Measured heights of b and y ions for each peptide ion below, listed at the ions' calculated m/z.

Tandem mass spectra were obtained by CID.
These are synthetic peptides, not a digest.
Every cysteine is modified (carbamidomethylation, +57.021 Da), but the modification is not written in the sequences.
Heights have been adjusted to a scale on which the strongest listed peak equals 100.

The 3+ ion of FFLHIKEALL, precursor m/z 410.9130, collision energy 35
550.32 <100> <b9^2>
468.80 <73> <y8^2>
542.33 <51> <y9^2>
132.10 <14> <y1>
295.14 <12> <b2>
493.78 <10> <b8^2>
658.37 <9> <b5>
393.74 <7> <b6^2>
545.29 <6> <b4>
686.44 <5> <y6>
573.36 <4> <y5>
273.15 <3> <b4^2>
343.73 <3> <y6^2>
245.19 <2> <y2>
329.69 <2> <b5^2>
458.26 <2> <b7^2>
316.22 <1> <y3>
986.55 <1> <b8>

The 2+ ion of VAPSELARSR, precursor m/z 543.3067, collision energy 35
458.25 <100> <y8^2>
493.77 <21> <y9^2>
301.69 <6> <y5^2>
602.37 <5> <y5>
911.49 <4> <b9>
915.50 <4> <y8>
262.15 <3> <y2>
489.29 <3> <y4>
175.12 <2> <y1>
418.25 <2> <y3>
824.46 <2> <b8>
366.21 <1> <y6^2>
409.73 <1> <y7^2>
818.45 <1> <y7>

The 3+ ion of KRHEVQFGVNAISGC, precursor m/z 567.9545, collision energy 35
690.38 <100> <b12^2>
733.90 <47> <b13^2>
762.41 <45> <b14^2>
323.10 <16> <y3>
179.05 <9> <y1>
236.07 <8> <y2>
633.84 <6> <b11^2>
541.30 <4> <b9^2>
598.32 <3> <b10^2>
436.19 <2> <y4>
463.25 <1> <b7^2>
621.27 <1> <y6>

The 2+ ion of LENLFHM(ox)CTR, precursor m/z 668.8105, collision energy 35
547.75 <100> <y8^2>
720.29 <100> <y5>
583.23 <82> <y4>
867.36 <77> <y6>
617.33 <50> <b5>
357.18 <36> <b3>
754.39 <36> <b6>
612.27 <32> <y9^2>
470.26 <23> <b4>
490.73 <23> <y7^2>
980.44 <23> <y7>
436.20 <18> <y3>
901.42 <18> <b7>
243.13 <14> <b2>
434.18 <14> <y6^2>
276.17 <9> <y2>
1061.45 <9> <b8>
1094.49 <9> <y8>
1162.50 <9> <b9>
531.23 <5> <b8^2>
581.75 <5> <b9^2>

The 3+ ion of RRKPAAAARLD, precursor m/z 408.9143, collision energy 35
403.23 <100> <y3>
545.30 <16> <y5>
538.36 <14> <b4>
616.34 <14> <y6>
221.16 <10> <b3^2>
784.43 <9> <y8>
392.72 <8> <y8^2>
474.27 <8> <y4>
313.21 <7> <b2>
305.20 <5> <b5^2>
456.77 <5> <y9^2>
546.35 <5> <b10^2>
340.72 <4> <b6^2>
687.38 <4> <y7>
247.13 <3> <y2>
344.19 <3> <y7^2>
411.76 <3> <b8^2>
134.04 <2> <y1>
376.24 <2> <b7^2>
489.81 <2> <b9^2>
157.11 <1> <b2^2>
534.82 <1> <y10^2>
912.53 <1> <y9>

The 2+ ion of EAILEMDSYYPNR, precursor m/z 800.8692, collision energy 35
549.28 <100> <y4>
386.21 <95> <y3>
1215.52 <87> <b10>
1045.44 <41> <y8>
1052.46 <40> <b9>
1174.48 <31> <y9>
914.40 <29> <y7>
712.34 <16> <y5>
1287.57 <16> <y10>
556.30 <15> <b5>
687.34 <15> <b6>
700.83 <13> <y11^2>
314.17 <7> <b3>
889.40 <7> <b8>
427.26 <6> <b4>
644.29 <6> <y10^2>
1426.62 <3> <b12>
289.16 <2> <y2>
523.22 <2> <y8^2>
736.35 <2> <y12^2>
1400.65 <2> <y11>

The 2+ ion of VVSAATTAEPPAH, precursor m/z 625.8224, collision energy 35
421.22 <100> <y4>
830.43 <54> <b9>
550.26 <32> <y5>
823.39 <17> <y8>
722.35 <13> <y7>
701.38 <11> <b8>
894.43 <10> <y9>
1052.50 <9> <y11>
526.75 <6> <y11^2>
529.30 <6> <b6>
428.25 <5> <b5>
576.29 <3> <y12^2>
965.47 <3> <y10>
1095.57 <2> <b12>
199.14 <1> <b2>
311.15 <1> <y6^2>
412.20 <1> <y8^2>

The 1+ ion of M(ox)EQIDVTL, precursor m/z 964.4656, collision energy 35
732.32 <100> <b6>
833.37 <45> <b7>
633.25 <16> <b5>
518.23 <12> <b4>
405.14 <11> <b3>
688.39 <4> <y6>
277.09 <2> <b2>
560.33 <2> <y5>

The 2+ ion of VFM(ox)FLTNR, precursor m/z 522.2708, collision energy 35
650.36 <100> <y5>
797.40 <93> <y6>
390.21 <80> <y3>
399.20 <66> <y6^2>
503.29 <42> <y4>
472.74 <41> <y7^2>
394.18 <40> <b3>
654.33 <34> <b5>
247.14 <27> <b2>
289.16 <17> <y2>
541.25 <14> <b4>
175.12 <10> <y1>
755.38 <9> <b6>
869.42 <4> <b7>
944.47 <4> <y7>

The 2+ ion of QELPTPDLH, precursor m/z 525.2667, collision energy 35
340.17 <100> <y6^2>
679.34 <97> <y6>
481.24 <65> <y4>
371.19 <35> <b3>
269.16 <21> <y2>
792.43 <20> <y7>
258.11 <19> <b2>
396.72 <18> <y7^2>
468.25 <17> <b4>
582.29 <11> <y5>
781.37 <8> <b7>
241.12 <5> <y4^2>
156.08 <3> <y1>
384.19 <3> <y3>
894.46 <3> <b8>
569.29 <2> <b5>
461.24 <1> <y8^2>
921.47 <1> <y8>